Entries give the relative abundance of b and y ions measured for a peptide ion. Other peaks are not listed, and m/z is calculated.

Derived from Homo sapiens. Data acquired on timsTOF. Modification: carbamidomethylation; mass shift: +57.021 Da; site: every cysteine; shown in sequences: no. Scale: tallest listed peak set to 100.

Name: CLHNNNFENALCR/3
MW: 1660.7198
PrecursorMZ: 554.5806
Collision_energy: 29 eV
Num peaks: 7
377.158 100 b6(2+)
448.234 20 y3
519.271 42 y4
633.314 51 y5
753.310 16 b6
762.356 52 y6
900.378 47 b7

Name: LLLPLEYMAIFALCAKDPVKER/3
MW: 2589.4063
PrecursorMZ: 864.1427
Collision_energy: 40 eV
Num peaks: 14
340.259 63 b3
550.396 41 b5
551.787 100 y9(2+)
628.378 52 y5
679.439 87 b6
717.382 69 y12(2+)
743.405 86 y6
809.443 94 y14(2+)
871.500 61 y7
874.963 74 y15(2+)
942.537 45 y8
1021.016 25 y17(2+)
1102.567 51 y9
1126.084 26 y19(2+)

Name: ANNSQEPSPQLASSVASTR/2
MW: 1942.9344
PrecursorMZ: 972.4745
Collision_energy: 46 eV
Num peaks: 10
387.162 76 b4
644.263 74 b6
707.368 24 y7
741.316 25 b7
778.405 27 y8
828.348 74 b8
891.489 100 y9
1237.581 60 b12
1300.686 60 y13
1429.728 53 y14